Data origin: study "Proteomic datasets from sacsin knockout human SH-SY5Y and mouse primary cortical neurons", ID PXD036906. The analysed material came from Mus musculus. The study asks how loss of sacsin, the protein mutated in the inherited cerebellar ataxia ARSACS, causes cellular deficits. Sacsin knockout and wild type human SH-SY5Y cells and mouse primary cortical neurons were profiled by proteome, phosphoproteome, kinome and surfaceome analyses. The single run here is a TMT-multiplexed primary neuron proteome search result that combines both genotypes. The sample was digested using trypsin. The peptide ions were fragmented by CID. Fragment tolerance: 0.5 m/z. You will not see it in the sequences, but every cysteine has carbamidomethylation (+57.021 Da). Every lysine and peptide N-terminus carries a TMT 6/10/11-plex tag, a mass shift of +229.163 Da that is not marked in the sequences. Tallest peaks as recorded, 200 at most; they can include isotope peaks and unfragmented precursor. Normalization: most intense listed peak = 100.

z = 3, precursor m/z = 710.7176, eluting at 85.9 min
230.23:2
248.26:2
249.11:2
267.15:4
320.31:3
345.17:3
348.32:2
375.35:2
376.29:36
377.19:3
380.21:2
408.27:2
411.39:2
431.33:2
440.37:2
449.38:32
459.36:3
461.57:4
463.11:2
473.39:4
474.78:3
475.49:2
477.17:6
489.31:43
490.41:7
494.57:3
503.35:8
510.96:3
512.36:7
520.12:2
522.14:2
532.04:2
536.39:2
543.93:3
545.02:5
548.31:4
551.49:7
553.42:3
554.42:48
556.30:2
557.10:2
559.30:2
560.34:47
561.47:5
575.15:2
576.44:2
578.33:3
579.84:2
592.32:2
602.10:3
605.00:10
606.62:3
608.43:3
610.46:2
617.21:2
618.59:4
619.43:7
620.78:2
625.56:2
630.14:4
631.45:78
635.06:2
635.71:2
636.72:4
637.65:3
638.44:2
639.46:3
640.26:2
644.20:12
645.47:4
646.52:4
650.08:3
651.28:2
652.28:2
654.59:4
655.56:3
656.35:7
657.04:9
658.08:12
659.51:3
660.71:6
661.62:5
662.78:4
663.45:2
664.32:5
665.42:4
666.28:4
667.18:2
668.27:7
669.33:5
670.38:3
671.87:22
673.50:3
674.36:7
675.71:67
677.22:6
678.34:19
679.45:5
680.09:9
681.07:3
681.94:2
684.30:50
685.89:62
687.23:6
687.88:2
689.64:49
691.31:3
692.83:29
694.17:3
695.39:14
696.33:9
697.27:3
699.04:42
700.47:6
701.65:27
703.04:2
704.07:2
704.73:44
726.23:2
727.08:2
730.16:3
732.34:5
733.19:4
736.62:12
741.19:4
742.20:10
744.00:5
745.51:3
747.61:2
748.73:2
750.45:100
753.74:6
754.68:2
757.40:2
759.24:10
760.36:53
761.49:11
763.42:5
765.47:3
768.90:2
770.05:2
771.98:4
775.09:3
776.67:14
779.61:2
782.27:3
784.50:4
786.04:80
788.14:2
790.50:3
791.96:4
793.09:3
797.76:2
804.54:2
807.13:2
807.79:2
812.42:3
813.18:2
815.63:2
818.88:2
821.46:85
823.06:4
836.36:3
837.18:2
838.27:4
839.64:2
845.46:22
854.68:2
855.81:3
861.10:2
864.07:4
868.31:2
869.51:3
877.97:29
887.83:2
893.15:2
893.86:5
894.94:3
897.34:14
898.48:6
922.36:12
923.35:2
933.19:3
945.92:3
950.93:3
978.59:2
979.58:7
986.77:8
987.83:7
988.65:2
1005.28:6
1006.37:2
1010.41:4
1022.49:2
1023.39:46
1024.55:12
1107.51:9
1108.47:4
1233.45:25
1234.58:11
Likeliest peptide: DNWNYTPLHEAAIK
Match confidence: very strong, 99%
Monoisotopic mass: 2129.1311 Da | Precursor error: -0.1 ppm | Backbone bonds with an ion: 10 of 13 | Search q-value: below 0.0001 | Measured neutral mass: 2129.131 Da | Residues the ladder does not order: N2-N4, P7-L8
Interpreted peaks:
b(10)²⁺ 750.45
b(12)²⁺ 821.46
b(11)²⁺ 786.04
y(4) 631.45
b(9)²⁺ 685.89
y(5) 760.36
y(8)²⁺ 554.42
y(3) 560.34
b(6) 1023.39
parent-H2O³⁺ 704.73
y(2) 489.31
y(1) 376.29
y(6)²⁺ 449.38
b(13)²⁺ 877.97
b(8) 1233.45
y(6) 897.34
b(5) 922.36
b(6)+i 1024.55
y(5)+i 761.49
b(8)+i 1234.58
b(4) 759.24
y(9)²⁺ 605.00
y(8) 1107.51
y(2)+i 490.41
y(6)+i 898.48
y(3)+i 561.47
y(8)+i 1108.47
b(1) 345.17
y(1)+i 377.19
b(5)+i 923.35